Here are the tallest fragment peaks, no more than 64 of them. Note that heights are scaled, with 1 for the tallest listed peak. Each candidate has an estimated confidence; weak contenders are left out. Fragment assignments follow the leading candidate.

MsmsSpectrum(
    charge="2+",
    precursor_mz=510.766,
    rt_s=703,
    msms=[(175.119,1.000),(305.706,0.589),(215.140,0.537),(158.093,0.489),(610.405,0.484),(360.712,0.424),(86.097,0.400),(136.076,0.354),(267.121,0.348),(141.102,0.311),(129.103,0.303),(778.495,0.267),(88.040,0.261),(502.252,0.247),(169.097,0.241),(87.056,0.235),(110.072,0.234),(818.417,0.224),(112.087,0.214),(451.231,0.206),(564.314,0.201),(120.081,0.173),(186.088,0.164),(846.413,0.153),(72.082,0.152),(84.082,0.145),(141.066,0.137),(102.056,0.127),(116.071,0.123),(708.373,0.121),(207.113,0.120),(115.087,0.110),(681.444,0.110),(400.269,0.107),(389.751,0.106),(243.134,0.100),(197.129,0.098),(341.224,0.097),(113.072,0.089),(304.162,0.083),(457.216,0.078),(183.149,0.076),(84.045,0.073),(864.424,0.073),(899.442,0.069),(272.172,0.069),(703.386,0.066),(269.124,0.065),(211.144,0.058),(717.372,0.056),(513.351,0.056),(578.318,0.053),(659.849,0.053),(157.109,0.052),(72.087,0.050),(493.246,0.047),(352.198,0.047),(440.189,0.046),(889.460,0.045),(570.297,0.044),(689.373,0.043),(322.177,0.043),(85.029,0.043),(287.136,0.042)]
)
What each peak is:
84.045,immonium E-H2O
86.097,immonium L/I
87.056,a1
88.040,immonium D
102.056,immonium E
112.087,immonium R-NH3
120.081,immonium F
157.109,y1-H2O
158.093,a2
175.119,y1
186.088,b2
287.136,y2-NH3
304.162,y2
352.198,y5-NH3^2
360.712,y5^2
440.189,b4-NH3
451.231,y3
457.216,b4
502.252,precursor-NH3^2
564.314,y4
570.297,b5
689.373,a6
703.386,y5-NH3
717.372,b6
818.417,y6-NH3
846.413,b7
889.460,y7-NH3
Matches: {"NADRLFER": 0.99}
Modified residues: none; Chemical formula: C43H69N15O14; Monoisotopic mass: 1019.5148 Da; Cleavages seen: 6 of 7; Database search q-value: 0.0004; Source protein: Lipoprotein (NITMOv2_3178, A0A0K2GG27); Position in protein: 170-177; Species: Nitrospira moscoviensis; Measured neutral mass: 1019.517 Da; Residues the ladder does not order: N1-A2
Another precursor seems to contribute: ELPAPIKPR, 2+, precursor 510.81. Ions: b2 243.134, y2 272.172, y3 400.269, y4 513.351, y5 610.405, y6 681.444, y7 778.495

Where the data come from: Sampled organism(s): Nitrospira moscoviensis. The sample: strain: M-1; genome: NZ_CP011801.1; material: cells; medium: NOB mineral salts medium with nitrite; setting: membrane bioreactor, steady state; extract: membrane protein fraction (DDM solubilised). Proteins were subjected to digestion with trypsin. Tandem mass spectra were obtained on Q Exactive.